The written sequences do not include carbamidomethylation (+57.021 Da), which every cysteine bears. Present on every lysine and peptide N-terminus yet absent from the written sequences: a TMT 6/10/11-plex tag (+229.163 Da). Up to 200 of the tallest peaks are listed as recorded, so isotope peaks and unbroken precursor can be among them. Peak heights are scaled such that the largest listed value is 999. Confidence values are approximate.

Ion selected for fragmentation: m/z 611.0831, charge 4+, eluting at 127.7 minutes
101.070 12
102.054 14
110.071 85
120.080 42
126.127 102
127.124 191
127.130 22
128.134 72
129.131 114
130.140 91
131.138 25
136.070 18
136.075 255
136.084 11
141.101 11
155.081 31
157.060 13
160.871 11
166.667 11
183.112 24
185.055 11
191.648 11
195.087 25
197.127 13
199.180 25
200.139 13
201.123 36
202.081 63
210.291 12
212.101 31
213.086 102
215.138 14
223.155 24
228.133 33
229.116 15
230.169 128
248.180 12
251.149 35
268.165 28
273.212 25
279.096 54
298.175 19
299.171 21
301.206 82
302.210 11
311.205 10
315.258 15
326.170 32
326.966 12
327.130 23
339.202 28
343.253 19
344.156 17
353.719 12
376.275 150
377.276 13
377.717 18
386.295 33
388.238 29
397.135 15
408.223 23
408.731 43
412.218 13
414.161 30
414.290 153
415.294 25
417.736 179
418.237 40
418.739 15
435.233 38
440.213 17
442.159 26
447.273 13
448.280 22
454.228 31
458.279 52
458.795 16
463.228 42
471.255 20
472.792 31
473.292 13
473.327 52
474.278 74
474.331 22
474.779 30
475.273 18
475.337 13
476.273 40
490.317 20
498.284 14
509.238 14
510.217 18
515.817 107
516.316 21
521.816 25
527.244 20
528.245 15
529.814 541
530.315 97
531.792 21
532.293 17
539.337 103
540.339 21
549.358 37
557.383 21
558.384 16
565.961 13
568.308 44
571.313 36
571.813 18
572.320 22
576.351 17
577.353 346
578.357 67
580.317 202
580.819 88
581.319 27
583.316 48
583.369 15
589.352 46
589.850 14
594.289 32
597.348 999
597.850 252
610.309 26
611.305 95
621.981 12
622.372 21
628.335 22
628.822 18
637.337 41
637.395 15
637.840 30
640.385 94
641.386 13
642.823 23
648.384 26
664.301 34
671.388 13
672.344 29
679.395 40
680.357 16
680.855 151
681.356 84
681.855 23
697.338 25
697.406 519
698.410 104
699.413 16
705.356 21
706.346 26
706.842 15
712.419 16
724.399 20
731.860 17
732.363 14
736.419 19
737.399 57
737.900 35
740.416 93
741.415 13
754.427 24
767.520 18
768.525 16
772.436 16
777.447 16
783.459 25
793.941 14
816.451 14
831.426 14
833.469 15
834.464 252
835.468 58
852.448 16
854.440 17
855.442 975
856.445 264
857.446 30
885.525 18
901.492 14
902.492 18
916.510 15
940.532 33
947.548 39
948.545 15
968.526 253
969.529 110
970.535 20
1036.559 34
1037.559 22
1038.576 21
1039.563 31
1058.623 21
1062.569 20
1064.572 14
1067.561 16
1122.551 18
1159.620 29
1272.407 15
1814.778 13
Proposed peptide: ALYYDLISNPDIHGTYK (very high)
Modified residues: only the fixed ones | Precursor error: -0.5 ppm | Backbone bonds with an ion: 16 of 16 | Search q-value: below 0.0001 | From protein: Pigment epithelium-derived factor (SERPINF1, Q95121) | Taxon: Bos taurus | Neutral mass: 2440.303 Da | Residues the ladder does not order: none
Fragment annotation: 110.071 [imm. H] | 126.127 [reporter] | 127.124 [reporter] | 127.130 [reporter] | 128.134 [reporter] | 129.131 [reporter] | 130.140 [reporter] | 131.138 [reporter] | 136.075 [imm. Y] | 183.112 [int(IS-H2O)] | 195.087 [int(HG)] | 201.123 [int(IS)] | 202.081 [int(SN)] | 212.101 [int(NP)] | 213.086 [int(PD)] | 223.155 [int(IH-CO)] | 229.116 [int(DL)] | 230.169 [tag ion] | 251.149 [int(IH)] | 273.212 [a1+] | 279.096 [int(YD)] | 301.206 [b1+] | 302.210 [b1+ isotope] | 326.170 [int(PDI)] | 327.130 [int(YY)] | 376.275 [y1+] | 377.276 [y1+ isotope] | 386.295 [a2+] | 408.731 [y5-H2O++] | 412.218 [int(ISNP)] | 414.161 [int(SNPD)] | 414.290 [b2+] | 415.294 [b2+ isotope] | 417.736 [y5++] | 418.237 [y5++ isotope] | 418.739 [y5++ 2nd isotope] | 440.213 [int(LYY)] | 442.159 [int(YYD)] | 463.228 [int(PDIH)] | 474.278 [y6++] | 474.779 [y6++ isotope] | 531.792 [y7++] | 532.293 [y7++ isotope] | 539.337 [y2+] | 540.339 [y2+ isotope] | 549.358 [a3+] | 571.313 [y8-H2O++] | 571.813 [y8-H2O++ isotope] | 577.353 [b3+] | 578.357 [b3+ isotope] | 580.317 [y8++] | 580.819 [y8++ isotope] | 581.319 [y8++ 2nd isotope] | 622.372 [y3-H2O+] | 628.335 [y9-H2O++] | 628.822 [y9-NH3++] | 637.337 [y9++] | 637.840 [y9++ isotope] | 640.385 [y3+] | 641.386 [y3+ isotope] | 672.344 [y10-NH3++] | 679.395 [y4-H2O+] | 680.855 [y10++] | 681.356 [y10++ isotope] | 681.855 [y10++ 2nd isotope] | 697.406 [y4+] | 698.410 [y4+ isotope] | 699.413 [y4+ 2nd isotope] | 712.419 [a4+] | 737.399 [y11++] | 737.900 [y11++ isotope] | 740.416 [b4+] | 741.415 [b4+ isotope] | 793.941 [y12++] | 816.451 [y5-H2O+] | 834.464 [y5+] | 835.468 [y5+ isotope] | 855.442 [b5+] | 856.445 [b5+ isotope] | 857.446 [b5+ 2nd isotope] | 940.532 [a6+] | 947.548 [y6+] | 948.545 [y6+ isotope] | 968.526 [b6+] | 969.529 [b6+ isotope] | 970.535 [b6+ 2nd isotope] | 1062.569 [y7+] | 1159.620 [y8+]

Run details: Sampled organism(s): Felis catus. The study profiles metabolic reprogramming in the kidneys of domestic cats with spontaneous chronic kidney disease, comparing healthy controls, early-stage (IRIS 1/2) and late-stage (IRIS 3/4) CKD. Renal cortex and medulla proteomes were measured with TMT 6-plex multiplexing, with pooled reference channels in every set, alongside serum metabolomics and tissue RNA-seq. Conditions of this sample: material: kidney cortex. The digestion used trypsin. Spectra were acquired on Orbitrap Fusion Lumos.